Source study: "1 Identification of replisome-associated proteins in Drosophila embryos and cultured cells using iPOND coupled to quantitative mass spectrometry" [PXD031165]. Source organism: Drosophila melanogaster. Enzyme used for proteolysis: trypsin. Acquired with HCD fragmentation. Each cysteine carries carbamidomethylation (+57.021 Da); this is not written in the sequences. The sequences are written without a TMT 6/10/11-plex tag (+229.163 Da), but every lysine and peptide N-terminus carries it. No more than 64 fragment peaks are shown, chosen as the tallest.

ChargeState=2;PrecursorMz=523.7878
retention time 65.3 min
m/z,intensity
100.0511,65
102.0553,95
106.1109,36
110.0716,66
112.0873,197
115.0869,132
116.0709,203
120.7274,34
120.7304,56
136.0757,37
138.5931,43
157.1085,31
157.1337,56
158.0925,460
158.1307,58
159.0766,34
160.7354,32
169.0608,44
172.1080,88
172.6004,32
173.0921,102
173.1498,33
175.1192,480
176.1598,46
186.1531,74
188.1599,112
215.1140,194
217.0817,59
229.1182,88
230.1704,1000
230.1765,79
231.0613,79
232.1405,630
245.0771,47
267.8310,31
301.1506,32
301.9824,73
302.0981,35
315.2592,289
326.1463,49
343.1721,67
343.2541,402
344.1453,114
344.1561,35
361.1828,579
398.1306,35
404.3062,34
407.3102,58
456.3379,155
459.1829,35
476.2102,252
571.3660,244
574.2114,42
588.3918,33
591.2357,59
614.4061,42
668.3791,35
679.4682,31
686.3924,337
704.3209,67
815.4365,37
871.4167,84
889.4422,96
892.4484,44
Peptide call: LVEDADR (likely, 70%)
Labelled peaks: 102.0553 is immonium E | 112.0873 is immonium R-NH3 | 157.1085 is y1-H2O | 158.0925 is y1-NH3 | 175.1192 is y1 | 230.1704 is intact tag | 302.0981 is int DAD | 315.2592 is a1 | 343.1721 is y3-H2O | 343.2541 is b1 | 344.1453 is int VED | 344.1561 is y3-NH3 | 361.1828 is y3 | 459.1829 is y4-NH3 | 476.2102 is y4 | 571.3660 is b3 | 668.3791 is b4-H2O | 686.3924 is b4 | 704.3209 is y6